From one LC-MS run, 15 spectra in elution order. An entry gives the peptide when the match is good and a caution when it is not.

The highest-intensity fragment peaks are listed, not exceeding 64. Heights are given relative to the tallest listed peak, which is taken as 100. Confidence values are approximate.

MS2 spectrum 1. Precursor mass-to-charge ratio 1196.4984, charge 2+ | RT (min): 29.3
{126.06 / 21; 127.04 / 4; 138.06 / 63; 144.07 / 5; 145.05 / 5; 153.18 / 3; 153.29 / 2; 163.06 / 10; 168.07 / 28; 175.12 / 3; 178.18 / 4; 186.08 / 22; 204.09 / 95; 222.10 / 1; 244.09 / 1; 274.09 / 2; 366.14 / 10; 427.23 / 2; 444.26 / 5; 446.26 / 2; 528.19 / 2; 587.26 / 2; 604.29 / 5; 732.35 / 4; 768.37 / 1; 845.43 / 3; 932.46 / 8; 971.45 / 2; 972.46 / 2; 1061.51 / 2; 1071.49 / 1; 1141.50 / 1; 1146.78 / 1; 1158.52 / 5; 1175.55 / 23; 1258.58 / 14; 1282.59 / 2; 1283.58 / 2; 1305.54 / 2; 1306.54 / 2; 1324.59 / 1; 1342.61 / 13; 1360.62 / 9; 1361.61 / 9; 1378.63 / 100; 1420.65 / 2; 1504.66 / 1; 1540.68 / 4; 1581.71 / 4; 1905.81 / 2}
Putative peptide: NESLQC[+57.0215]PTAR with an N-glycan of about 1216 Da, composition not settled [90%]
Neutral mass: 2390.982 Da
Marked peaks: 1378.63 (Y1); 204.09 (HexNAc oxonium); 138.06 (HexNAc fragment oxonium); 168.07 (HexNAc-2H2O oxonium); 1175.55 (Y0); 186.08 (HexNAc-H2O oxonium); 366.14 (HexHexNAc oxonium); 932.46 (y8); 144.07 (HexNAc fragment oxonium); 604.29 (y5); 444.26 (y4); 732.35 (y6); 1581.71 (Y2); 175.12 (y1); 845.43 (y7); 528.19 (Hex2HexNAc oxonium); 427.23 (y4-NH3); 587.26 (y5-NH3); 1905.81 (Y4); 1061.51 (y9); 244.09 (b2)

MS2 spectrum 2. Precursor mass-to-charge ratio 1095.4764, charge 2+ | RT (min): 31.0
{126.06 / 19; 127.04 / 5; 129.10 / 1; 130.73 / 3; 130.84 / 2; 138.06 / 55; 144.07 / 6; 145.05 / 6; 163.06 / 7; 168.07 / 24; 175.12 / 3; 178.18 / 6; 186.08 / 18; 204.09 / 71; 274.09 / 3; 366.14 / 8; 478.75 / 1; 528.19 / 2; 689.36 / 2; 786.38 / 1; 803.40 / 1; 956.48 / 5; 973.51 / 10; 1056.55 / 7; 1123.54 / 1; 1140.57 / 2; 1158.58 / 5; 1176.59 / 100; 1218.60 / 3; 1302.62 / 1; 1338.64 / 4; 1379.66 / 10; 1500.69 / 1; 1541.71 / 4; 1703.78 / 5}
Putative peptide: GLNGSLQER with an N-glycan of about 1216 Da, composition not settled [90%]
Neutral mass: 2188.938 Da
Marked peaks: 1176.59 (Y1); 204.09 (HexNAc oxonium); 138.06 (HexNAc fragment oxonium); 168.07 (HexNAc-2H2O oxonium); 186.08 (HexNAc-H2O oxonium); 1379.66 (Y2); 973.51 (Y0); 366.14 (HexHexNAc oxonium); 144.07 (HexNAc fragment oxonium); 1703.78 (Y4); 1541.71 (Y3); 175.12 (y1); 689.36 (y6); 528.19 (Hex2HexNAc oxonium); 803.40 (y7); 786.38 (y7-NH3)

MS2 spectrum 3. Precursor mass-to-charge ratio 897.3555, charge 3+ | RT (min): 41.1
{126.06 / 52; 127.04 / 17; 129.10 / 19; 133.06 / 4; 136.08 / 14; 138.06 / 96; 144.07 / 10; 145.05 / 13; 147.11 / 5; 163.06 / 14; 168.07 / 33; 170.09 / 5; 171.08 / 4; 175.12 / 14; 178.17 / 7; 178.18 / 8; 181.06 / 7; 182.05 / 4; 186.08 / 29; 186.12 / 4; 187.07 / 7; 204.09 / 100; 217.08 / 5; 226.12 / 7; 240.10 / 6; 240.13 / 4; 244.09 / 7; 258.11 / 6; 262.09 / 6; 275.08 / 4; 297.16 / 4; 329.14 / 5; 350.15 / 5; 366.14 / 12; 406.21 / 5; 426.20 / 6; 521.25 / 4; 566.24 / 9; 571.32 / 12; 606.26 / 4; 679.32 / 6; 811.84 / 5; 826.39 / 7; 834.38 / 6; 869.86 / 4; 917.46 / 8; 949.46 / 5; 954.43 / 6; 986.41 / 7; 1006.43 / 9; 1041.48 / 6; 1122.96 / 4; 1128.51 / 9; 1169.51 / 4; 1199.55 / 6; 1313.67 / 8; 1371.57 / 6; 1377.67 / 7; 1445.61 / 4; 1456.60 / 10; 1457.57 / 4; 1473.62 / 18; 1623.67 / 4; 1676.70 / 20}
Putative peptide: C[+57.0215]N[+1216.4229]ASSQFLC[+57.0215]SSGR [90%]
Error: +3.0 ppm; Explained intensity: 52%; Neutral mass: 2689.045 Da
Marked peaks: 204.09 (HexNAc oxonium); 138.06 (HexNAc fragment oxonium); 168.07 (HexNAc-2H2O oxonium); 186.08 (HexNAc-H2O oxonium); 1676.70 (Y1); 1473.62 (Y0); 175.12 (y1); 366.14 (HexHexNAc oxonium); 144.07 (HexNAc fragment oxonium); 1128.51 (y10); 566.24 (y5); 826.39 (y7); 679.32 (y6); 1041.48 (y9); 1199.55 (y11); 406.21 (y4); 275.08 (b2); 521.25 (y9^2)

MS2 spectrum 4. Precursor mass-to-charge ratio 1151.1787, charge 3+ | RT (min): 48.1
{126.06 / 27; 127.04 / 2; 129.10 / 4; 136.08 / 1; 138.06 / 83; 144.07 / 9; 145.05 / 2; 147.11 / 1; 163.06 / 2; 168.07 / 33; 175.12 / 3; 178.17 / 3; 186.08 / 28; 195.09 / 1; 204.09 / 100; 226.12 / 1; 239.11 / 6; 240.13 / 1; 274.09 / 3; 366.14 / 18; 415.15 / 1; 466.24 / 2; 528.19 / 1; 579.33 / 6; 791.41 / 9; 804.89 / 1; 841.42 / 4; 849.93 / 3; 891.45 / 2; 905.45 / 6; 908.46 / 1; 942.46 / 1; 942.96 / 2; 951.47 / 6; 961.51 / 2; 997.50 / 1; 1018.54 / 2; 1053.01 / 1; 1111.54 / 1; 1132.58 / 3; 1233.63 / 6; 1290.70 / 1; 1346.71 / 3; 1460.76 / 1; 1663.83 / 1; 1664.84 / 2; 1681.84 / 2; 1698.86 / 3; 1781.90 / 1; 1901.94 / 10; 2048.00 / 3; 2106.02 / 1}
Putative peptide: THNLTNLNPDLQYR plus an N-glycan near 1753 Da; its composition is open [90%]
Neutral mass: 3450.514 Da
Marked peaks: 204.09 (HexNAc oxonium); 138.06 (HexNAc fragment oxonium); 168.07 (HexNAc-2H2O oxonium); 186.08 (HexNAc-H2O oxonium); 366.14 (HexHexNAc oxonium); 1901.94 (Y1); 791.41 (y6); 144.07 (HexNAc fragment oxonium); 579.33 (y4); 905.45 (y7); 951.47 (Y1^2); 1233.63 (b11); 239.11 (b2); 1698.86 (Y0); 849.93 (Y0^2); 1346.71 (y11); 1132.58 (y9); 2048.00 (Y1+Fuc); 175.12 (y1); 466.24 (b4); 1018.54 (y8); 136.08 (immonium Y); 528.19 (Hex2HexNAc oxonium); 1460.76 (y12); 1053.01 (Y2^2); 908.46 (b8)

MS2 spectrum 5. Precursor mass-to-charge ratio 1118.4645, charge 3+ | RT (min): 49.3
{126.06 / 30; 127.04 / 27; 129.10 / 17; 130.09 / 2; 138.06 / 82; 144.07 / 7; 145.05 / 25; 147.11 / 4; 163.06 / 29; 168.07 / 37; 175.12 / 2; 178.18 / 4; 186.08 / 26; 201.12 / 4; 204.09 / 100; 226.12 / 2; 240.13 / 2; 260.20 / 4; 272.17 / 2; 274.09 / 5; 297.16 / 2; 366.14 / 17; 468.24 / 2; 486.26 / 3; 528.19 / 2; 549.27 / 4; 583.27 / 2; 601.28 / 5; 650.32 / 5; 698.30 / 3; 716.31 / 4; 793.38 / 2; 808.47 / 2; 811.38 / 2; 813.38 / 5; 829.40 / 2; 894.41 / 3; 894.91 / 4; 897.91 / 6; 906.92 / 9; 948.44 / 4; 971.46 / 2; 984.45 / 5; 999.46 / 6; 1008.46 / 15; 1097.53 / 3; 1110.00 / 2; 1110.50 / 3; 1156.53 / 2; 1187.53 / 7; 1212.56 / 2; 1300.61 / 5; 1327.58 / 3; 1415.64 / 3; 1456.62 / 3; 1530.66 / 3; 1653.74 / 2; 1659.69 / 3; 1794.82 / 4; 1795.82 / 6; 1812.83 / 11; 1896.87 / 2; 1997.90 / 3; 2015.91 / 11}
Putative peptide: EVKEDDIGNYTC[+57.0215]ELK with an N-glycan of about 1541 Da, composition not settled [90%]
Neutral mass: 3352.372 Da
Marked peaks: 204.09 (HexNAc oxonium); 138.06 (HexNAc fragment oxonium); 168.07 (HexNAc-2H2O oxonium); 186.08 (HexNAc-H2O oxonium); 366.14 (HexHexNAc oxonium); 129.10 (y1-H2O); 1008.46 (Y1^2); 2015.91 (Y1); 1812.83 (Y0); 906.92 (Y0^2); 144.07 (HexNAc fragment oxonium); 650.32 (y5); 984.45 (y8); 813.38 (y6); 601.28 (b5); 260.20 (y2); 549.27 (y4); 147.11 (y1); 716.31 (b6); 201.12 (a2); 1097.53 (y9); 1110.50 (Y2^2 M+1); 1327.58 (y11); 1456.62 (y12); 486.26 (b4); 698.30 (b6-H2O); 583.27 (b5-H2O); 130.09 (y1-NH3); 468.24 (b4-H2O); 829.40 (b7); 1212.56 (y10); 528.19 (Hex2HexNAc oxonium); 1110.00 (Y2^2); 811.38 (b7-H2O)

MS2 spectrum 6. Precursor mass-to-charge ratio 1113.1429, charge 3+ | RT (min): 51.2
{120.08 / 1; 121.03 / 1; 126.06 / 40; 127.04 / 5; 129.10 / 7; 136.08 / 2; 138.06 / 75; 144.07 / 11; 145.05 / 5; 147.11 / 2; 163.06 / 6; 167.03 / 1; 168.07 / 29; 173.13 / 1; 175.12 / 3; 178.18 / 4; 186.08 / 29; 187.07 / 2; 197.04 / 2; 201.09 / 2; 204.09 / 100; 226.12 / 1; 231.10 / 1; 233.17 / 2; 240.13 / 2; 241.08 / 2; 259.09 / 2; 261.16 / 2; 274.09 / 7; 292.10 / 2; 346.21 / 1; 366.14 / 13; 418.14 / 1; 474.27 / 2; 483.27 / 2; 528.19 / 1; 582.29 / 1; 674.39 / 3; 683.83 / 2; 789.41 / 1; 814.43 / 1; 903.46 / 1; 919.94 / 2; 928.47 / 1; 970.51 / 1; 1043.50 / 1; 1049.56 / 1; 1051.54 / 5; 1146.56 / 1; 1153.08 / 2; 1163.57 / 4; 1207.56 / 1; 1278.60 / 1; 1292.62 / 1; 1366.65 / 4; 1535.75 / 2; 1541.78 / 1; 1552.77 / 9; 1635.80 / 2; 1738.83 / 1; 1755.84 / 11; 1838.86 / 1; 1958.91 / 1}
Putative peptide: FLEPYNDSIQAQK carrying about 1785 Da of N-glycan of unsettled composition [90%]
Neutral mass: 3336.407 Da
Marked peaks: 204.09 (HexNAc oxonium); 138.06 (HexNAc fragment oxonium); 168.07 (HexNAc-2H2O oxonium); 186.08 (HexNAc-H2O oxonium); 366.14 (HexHexNAc oxonium); 1755.84 (Y1); 144.07 (HexNAc fragment oxonium); 1552.77 (Y0); 129.10 (y1-H2O); 1163.57 (y10); 674.39 (y6); 136.08 (immonium Y); 474.27 (y4); 233.17 (a2); 261.16 (b2); 147.11 (y1); 789.41 (y7); 1958.91 (Y2); 903.46 (y8); 528.19 (Hex2HexNAc oxonium); 120.08 (immonium F); 346.21 (y3); 1207.56 (b10); 582.29 (y10^2); 1278.60 (b11); 1292.62 (y11)

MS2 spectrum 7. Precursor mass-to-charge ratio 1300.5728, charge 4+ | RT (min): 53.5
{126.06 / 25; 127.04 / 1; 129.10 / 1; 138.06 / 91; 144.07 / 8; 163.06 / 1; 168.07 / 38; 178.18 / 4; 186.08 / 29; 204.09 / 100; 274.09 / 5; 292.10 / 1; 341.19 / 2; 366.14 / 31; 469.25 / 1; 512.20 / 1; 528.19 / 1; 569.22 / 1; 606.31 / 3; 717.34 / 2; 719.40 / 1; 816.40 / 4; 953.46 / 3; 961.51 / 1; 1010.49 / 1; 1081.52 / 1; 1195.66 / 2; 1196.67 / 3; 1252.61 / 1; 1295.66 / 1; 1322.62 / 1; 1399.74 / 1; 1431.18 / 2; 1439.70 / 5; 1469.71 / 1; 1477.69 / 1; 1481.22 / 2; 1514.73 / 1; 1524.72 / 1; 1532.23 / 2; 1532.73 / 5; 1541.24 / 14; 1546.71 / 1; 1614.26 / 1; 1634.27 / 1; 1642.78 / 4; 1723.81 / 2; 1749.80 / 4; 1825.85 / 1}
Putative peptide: VFFGEHVHGATINFTMENQIHQHGK, glycosylated (about 2321 Da of glycan, composition uncertain) [90%]
Neutral mass: 5198.262 Da
Marked peaks: 204.09 (HexNAc oxonium); 138.06 (HexNAc fragment oxonium); 168.07 (HexNAc-2H2O oxonium); 366.14 (HexHexNAc oxonium); 186.08 (HexNAc-H2O oxonium); 1541.24 (Y1^2); 144.07 (HexNAc fragment oxonium); 1439.70 (Y0^2); 1642.78 (Y2^2); 816.40 (b7); 953.46 (b8); 606.31 (y5); 717.34 (b6); 341.19 (y3); 1723.81 (Y3^2); 719.40 (y6); 1081.52 (b10); 1614.26 (Y1+Fuc^2); 528.19 (Hex2HexNAc oxonium); 469.25 (y4); 1322.62 (y11); 961.51 (y8); 1295.66 (b12); 129.10 (y1-H2O); 512.20 (HexHexNAcFuc oxonium); 1010.49 (b9); 1469.71 (y12)

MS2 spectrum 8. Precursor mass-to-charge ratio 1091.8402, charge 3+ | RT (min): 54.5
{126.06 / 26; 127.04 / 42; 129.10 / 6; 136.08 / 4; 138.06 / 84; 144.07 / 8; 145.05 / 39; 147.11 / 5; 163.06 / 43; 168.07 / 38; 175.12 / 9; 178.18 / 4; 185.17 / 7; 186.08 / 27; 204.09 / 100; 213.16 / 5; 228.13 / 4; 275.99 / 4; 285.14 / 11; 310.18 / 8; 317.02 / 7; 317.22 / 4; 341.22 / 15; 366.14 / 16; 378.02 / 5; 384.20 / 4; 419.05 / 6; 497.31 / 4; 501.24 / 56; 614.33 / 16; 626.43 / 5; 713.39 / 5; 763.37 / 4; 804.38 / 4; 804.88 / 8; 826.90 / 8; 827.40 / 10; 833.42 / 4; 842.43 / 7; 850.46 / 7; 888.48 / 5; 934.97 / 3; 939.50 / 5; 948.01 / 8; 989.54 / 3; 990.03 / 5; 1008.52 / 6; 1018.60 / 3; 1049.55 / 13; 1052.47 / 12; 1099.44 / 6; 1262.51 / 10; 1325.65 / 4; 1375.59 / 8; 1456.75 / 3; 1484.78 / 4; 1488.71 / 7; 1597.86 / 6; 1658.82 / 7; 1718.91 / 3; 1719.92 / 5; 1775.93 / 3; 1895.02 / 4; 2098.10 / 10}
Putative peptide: LVQVGIYN[+1378.4757]GTHVIPNDR [90%]
Error: +5.2 ppm; Explained intensity: 55%; Neutral mass: 3272.499 Da
Marked peaks: 204.09 (HexNAc oxonium); 138.06 (HexNAc fragment oxonium); 501.24 (y4); 168.07 (HexNAc-2H2O oxonium); 186.08 (HexNAc-H2O oxonium); 366.14 (HexHexNAc oxonium); 614.33 (y5); 341.22 (b3); 1049.55 (Y1^2); 2098.10 (Y1); 175.12 (y1); 948.01 (Y0^2); 144.07 (HexNAc fragment oxonium); 185.17 (a2); 850.46 (y7); 1008.52 (y9); 213.16 (b2); 713.39 (y6); 136.08 (immonium Y); 228.13 (internal VQ); 833.42 (y7-NH3); 1895.02 (Y0); 497.31 (b5)

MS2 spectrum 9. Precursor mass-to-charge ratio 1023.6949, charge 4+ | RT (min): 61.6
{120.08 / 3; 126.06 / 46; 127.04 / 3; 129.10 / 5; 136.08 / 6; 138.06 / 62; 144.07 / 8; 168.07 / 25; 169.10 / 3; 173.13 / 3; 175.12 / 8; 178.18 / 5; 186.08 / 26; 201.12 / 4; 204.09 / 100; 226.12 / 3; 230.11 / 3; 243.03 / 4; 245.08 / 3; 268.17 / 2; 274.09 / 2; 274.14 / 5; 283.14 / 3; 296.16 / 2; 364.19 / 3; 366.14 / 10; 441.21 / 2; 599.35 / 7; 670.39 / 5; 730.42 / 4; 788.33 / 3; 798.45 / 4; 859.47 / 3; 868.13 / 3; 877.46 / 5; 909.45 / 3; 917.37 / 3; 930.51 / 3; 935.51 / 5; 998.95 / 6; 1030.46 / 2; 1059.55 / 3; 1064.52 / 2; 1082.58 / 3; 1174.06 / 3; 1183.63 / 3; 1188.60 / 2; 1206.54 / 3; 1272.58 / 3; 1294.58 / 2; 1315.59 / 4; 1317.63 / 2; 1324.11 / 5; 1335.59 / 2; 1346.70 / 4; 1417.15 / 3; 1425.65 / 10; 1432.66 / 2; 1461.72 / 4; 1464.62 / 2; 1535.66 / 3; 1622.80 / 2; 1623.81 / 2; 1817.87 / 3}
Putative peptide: AN[+1444.5339]DSDQGANAEIDYTFHQAPEVVR [90%]
Error: +5.4 ppm; Explained intensity: 64%; Neutral mass: 4090.750 Da
Marked peaks: 204.09 (HexNAc oxonium); 138.06 (HexNAc fragment oxonium); 186.08 (HexNAc-H2O oxonium); 168.07 (HexNAc-2H2O oxonium); 1425.65 (Y1^2); 366.14 (HexHexNAc oxonium); 144.07 (HexNAc fragment oxonium); 175.12 (y1); 599.35 (y5); 136.08 (immonium Y); 670.39 (y6); 1324.11 (Y0^2); 935.51 (y8); 1346.70 (y11); 798.45 (y7); 1461.72 (y12); 1082.58 (y9); 169.10 (internal AP); 120.08 (immonium F); 1183.63 (y10); 1174.06 (y21^2); 1064.52 (y19-NH3^2)

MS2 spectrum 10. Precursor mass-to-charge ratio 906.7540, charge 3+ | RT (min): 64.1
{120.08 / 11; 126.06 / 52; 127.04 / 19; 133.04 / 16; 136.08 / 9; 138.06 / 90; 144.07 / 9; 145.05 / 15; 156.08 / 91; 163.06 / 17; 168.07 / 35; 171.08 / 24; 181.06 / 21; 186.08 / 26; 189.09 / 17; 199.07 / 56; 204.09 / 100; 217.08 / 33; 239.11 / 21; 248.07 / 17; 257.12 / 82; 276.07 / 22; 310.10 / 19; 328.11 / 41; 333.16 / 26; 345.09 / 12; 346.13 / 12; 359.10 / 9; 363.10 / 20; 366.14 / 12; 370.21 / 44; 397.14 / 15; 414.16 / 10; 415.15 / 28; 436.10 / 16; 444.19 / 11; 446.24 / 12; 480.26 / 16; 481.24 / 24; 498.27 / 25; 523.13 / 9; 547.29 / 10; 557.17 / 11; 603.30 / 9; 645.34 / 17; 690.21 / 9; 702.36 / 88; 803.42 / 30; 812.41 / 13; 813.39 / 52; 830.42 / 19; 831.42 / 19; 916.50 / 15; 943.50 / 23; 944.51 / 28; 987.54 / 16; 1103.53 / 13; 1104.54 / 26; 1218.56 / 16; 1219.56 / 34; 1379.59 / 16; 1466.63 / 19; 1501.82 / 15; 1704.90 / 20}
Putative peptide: VLN[+1216.4229]STAISLQWNR [90%]
Error: +4.6 ppm; Explained intensity: 24%; Neutral mass: 2717.240 Da
Marked peaks: 204.09 (HexNAc oxonium); 138.06 (HexNAc fragment oxonium); 168.07 (HexNAc-2H2O oxonium); 803.42 (y6); 186.08 (HexNAc-H2O oxonium); 1704.90 (Y1); 645.34 (y11^2); 987.54 (y8); 1501.82 (Y0); 916.50 (y7); 366.14 (HexHexNAc oxonium); 603.30 (y4); 144.07 (HexNAc fragment oxonium)

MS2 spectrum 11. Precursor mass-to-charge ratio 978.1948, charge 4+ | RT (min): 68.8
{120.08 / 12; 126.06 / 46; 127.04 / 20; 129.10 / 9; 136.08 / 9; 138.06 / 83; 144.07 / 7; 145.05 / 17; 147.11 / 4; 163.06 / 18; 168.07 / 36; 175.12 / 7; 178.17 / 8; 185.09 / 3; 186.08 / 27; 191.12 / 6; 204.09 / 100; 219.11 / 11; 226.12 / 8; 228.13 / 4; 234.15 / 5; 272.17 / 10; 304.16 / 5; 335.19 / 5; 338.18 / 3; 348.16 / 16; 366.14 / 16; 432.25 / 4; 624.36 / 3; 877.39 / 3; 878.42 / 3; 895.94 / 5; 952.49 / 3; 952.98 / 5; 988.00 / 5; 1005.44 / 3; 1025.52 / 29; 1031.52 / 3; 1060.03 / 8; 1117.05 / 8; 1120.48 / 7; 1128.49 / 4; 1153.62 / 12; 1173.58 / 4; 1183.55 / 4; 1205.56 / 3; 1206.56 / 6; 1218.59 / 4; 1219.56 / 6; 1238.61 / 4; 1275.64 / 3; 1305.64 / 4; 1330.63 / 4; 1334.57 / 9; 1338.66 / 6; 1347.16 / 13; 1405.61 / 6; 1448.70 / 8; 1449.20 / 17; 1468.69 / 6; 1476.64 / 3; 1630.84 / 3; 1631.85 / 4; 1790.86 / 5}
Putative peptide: FAEIN[+1216.4229]GSALC[+57.0215]SYNIKPSEYTLTSK [90%]
Error: +5.6 ppm; Explained intensity: 67%; Taxon: Mus musculus; Neutral mass: 3908.750 Da
Marked peaks: 204.09 (HexNAc oxonium); 138.06 (HexNAc fragment oxonium); 168.07 (HexNAc-2H2O oxonium); 1025.52 (y9); 186.08 (HexNAc-H2O oxonium); 1449.20 (Y1^2 M+1); 348.16 (b3); 366.14 (HexHexNAc oxonium); 1347.16 (Y0^2); 120.08 (immonium F); 1153.62 (y10); 219.11 (b2); 136.08 (immonium Y); 129.10 (y1-H2O); 1448.70 (Y1^2); 1117.05 (y20^2); 1060.03 (y19^2); 144.07 (HexNAc fragment oxonium); 191.12 (a2); 335.19 (y3); 988.00 (y17^2); 895.94 (y15^2); 234.15 (y2); 1790.86 (y15); 1631.85 (y14 M+1); 147.11 (y1); 1173.58 (y21^2); 228.13 (internal IN); 952.49 (y16^2); 185.09 (internal PS); 1630.84 (y14); 1031.52 (y18^2)

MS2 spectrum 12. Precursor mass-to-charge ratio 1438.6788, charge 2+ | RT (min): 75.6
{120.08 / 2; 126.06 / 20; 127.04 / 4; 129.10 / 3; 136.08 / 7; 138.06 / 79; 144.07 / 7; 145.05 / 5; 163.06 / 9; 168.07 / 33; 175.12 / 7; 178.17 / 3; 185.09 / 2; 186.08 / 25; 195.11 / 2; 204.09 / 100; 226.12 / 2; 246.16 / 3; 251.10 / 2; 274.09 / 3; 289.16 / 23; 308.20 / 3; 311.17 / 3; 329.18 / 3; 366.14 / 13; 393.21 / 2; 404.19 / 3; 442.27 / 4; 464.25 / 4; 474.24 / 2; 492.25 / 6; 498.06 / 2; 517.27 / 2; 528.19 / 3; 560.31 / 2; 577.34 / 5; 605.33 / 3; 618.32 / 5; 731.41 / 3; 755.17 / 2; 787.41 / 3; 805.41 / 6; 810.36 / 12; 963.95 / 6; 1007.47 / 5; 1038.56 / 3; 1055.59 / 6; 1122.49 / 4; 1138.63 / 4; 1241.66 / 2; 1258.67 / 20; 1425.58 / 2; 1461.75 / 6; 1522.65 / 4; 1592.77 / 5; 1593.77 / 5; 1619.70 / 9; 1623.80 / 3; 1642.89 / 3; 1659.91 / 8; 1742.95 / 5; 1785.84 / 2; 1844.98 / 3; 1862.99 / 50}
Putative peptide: LAYSGIPLNLTLDNR with an N-glycan of about 1216 Da, composition not settled [90%]
Neutral mass: 2875.343 Da
Marked peaks: 204.09 (HexNAc oxonium); 138.06 (HexNAc fragment oxonium); 1862.99 (Y1); 168.07 (HexNAc-2H2O oxonium); 186.08 (HexNAc-H2O oxonium); 289.16 (y2); 366.14 (HexHexNAc oxonium); 1659.91 (Y0); 144.07 (HexNAc fragment oxonium); 136.08 (immonium Y); 175.12 (y1); 1055.59 (y9); 492.25 (b5); 618.32 (y5); 577.34 (a6); 442.27 (internal LNLT); 464.25 (a5); 731.41 (y6); 329.18 (internal NLT); 1038.56 (y9-NH3); 404.19 (y3); 528.19 (Hex2HexNAc oxonium); 311.17 (internal NLT-H2O); 605.33 (b6); 474.24 (b5-H2O); 517.27 (y4); 251.10 (internal YS)

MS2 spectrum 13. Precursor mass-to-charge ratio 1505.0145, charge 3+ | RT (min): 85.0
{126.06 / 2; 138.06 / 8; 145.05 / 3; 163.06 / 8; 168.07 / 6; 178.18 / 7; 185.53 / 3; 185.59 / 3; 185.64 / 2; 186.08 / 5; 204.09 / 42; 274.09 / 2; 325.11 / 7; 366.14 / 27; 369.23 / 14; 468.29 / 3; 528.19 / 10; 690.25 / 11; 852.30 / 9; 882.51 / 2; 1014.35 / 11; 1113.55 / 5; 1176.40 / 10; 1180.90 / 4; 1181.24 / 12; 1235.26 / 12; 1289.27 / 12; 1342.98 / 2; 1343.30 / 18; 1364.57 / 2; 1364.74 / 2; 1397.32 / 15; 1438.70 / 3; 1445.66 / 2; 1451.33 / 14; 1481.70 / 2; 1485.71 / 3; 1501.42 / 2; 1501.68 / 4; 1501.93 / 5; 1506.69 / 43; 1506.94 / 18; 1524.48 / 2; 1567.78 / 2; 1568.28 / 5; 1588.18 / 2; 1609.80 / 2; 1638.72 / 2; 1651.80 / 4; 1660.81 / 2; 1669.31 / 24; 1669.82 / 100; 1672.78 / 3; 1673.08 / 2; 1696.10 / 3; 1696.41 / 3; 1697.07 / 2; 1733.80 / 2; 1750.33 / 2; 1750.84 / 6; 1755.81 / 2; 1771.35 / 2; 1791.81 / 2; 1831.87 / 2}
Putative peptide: no peptide assigned
Neutral mass: 4512.022 Da

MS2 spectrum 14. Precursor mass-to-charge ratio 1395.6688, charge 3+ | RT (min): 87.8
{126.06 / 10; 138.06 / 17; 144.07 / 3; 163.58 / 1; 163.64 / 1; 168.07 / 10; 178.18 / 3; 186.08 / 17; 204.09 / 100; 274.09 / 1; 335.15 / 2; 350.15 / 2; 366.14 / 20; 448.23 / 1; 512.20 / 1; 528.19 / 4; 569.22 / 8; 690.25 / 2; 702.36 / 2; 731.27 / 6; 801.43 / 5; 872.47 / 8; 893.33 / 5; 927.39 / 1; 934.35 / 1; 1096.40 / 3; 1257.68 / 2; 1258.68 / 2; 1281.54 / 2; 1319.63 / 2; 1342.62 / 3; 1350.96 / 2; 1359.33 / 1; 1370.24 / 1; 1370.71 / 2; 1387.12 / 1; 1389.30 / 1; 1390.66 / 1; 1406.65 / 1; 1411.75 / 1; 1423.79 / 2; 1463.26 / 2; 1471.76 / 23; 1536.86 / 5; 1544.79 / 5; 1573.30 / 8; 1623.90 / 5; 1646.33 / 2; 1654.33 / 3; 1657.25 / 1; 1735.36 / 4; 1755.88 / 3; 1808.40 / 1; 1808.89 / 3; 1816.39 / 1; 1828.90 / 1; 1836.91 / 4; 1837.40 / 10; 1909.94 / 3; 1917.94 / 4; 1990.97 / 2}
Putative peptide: AAPYWIVAPQNLVLSPGEN[+1444.5339]GTLIC[+57.0215]R via the M+1 peak [90%]
Explained intensity: 71%; Taxon: Mus musculus; Neutral mass: 4183.985 Da (M+1 peak)
Marked peaks: 204.09 (HexNAc oxonium); 1471.76 (Y1^2); 366.14 (HexHexNAc oxonium); 138.06 (HexNAc fragment oxonium); 186.08 (HexNAc-H2O oxonium); 168.07 (HexNAc-2H2O oxonium); 872.47 (b8); 1573.30 (Y2^2); 801.43 (b7); 1544.79 (Y1+Fuc^2); 1536.86 (b14); 1623.90 (b15); 528.19 (Hex2HexNAc oxonium); 1735.36 (Y4^2); 144.07 (HexNAc fragment oxonium); 1654.33 (Y3^2); 1646.33 (Y2+Fuc^2); 702.36 (b6); 1423.79 (b13); 335.15 (y2); 448.23 (y3); 512.20 (HexHexNAcFuc oxonium); 1816.39 (Y5^2)

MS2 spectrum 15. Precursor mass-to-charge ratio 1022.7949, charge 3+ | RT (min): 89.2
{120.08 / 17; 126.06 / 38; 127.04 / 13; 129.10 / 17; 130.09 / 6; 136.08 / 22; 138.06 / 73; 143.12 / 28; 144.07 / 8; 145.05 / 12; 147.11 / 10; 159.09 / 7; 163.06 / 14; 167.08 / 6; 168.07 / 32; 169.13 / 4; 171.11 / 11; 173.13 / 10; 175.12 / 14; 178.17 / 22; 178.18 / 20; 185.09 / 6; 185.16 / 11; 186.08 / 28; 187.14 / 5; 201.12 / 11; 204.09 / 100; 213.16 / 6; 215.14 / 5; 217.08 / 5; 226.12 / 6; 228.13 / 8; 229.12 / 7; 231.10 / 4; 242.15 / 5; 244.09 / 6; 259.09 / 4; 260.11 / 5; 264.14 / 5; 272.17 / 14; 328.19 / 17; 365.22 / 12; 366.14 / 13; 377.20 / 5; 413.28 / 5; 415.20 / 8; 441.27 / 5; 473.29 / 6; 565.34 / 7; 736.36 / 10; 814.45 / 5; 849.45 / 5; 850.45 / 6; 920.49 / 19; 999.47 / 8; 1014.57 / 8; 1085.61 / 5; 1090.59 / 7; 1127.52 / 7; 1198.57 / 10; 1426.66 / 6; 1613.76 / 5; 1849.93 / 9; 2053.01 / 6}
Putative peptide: VIDLWDLAQSAN[+1216.4229]FTEK [90%]
Error: +4.6 ppm; Explained intensity: 50%; Taxon: Mus musculus; Neutral mass: 3065.363 Da
Marked peaks: 204.09 (HexNAc oxonium); 138.06 (HexNAc fragment oxonium); 168.07 (HexNAc-2H2O oxonium); 186.08 (HexNAc-H2O oxonium); 129.10 (y1-H2O); 328.19 (b3); 120.08 (immonium F); 366.14 (HexHexNAc oxonium); 201.12 (internal ID-CO); 185.16 (a2); 147.11 (y1); 1849.93 (Y0); 144.07 (HexNAc fragment oxonium); 415.20 (internal DLW); 159.09 (immonium W); 229.12 (internal ID); 2053.01 (Y1); 213.16 (b2); 130.09 (y1-NH3); 377.20 (y3); 441.27 (b4); 413.28 (a4); 231.10 (internal TE)

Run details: The study develops StrucGP, an algorithm for interpreting site-specific N-glycan structures on intact glycopeptides from tandem mass spectra. Intact glycopeptides from mouse brain, Drosophila cells and a mixture of four standard glycoproteins were analysed, using different combinations of desalting and enrichment columns and exoglycosidase digestions (sialidase, fucosidase, hexosaminidase, galactosidase) to validate the structure assignments. Recorded for this sample: organism: Mus musculus; material: brain; treatment: untreated; extract: MAX glycopeptide enrichment. Enzyme: trypsin. Spectra were recorded on Orbitrap Fusion Lumos using HCD fragmentation.